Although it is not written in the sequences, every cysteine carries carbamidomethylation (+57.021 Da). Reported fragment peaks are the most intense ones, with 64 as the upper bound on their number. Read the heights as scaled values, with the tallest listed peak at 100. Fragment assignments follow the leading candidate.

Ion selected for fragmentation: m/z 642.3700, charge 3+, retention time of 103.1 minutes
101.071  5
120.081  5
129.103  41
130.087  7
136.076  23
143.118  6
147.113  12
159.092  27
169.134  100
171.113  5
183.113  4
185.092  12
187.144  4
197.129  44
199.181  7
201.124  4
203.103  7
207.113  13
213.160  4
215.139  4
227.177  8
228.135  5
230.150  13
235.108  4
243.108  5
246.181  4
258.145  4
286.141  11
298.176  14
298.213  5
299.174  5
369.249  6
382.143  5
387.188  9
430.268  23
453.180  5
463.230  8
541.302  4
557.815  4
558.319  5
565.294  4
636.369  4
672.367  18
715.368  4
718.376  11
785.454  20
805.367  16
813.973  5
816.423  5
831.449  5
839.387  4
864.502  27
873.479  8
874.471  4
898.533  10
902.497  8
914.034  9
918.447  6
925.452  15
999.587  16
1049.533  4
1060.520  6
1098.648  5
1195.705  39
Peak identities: 147.113 y1 +K | 246.181 y2 +V | 430.268 y4 +PS | 558.319 y5 +Q | 672.367 y6 +N | 785.454 y7 +I | 898.533 y8 +I | 999.587 y9 +T | 1098.648 y10 +V | 1195.705 y11 +P | 813.973 y15^2 | 864.502 y16^2 +T | 914.034 y17^2 +V | 197.129 b2 +PV | 298.176 b3 +T | 129.103 y1-H2O | 130.087 y1-NH3 | 541.302 y5-NH3 | 831.449 b16-NH3^2 | 169.134 a2 | 636.369 parent-NH3^3 | 183.113 internal-VT-H2O | 185.092 internal-PS | 187.144 internal-TI-CO | 199.181 internal-II-CO | 201.124 internal-VT | 203.103 internal-TT | 215.139 internal-TI | 227.177 internal-II | 228.135 internal-IN | 230.150 internal-TK | 243.108 internal-NQ | 101.071 imm Q
Top candidate: PVTTTTKPVTIINQPSVK at M+1
Match confidence: high
PTMs: none; Elemental formula: C86H150N22O27; Theoretical neutral mass: 1923.1041 Da; Protein match: Collagen alpha-3(VI) chain (COL6A3, P12111); Location: 2889-2906; Taxon: Homo sapiens; Observed mass: 1924.088 Da (M+1 peak); Residues the ladder does not order: T4-K7, P15-S16

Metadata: The sample originates from Homo sapiens. The sample: material: cells; extract: HLA class I bound peptides (immunoprecipitation); fraction: SCX fraction 1. Fragmented by HCD.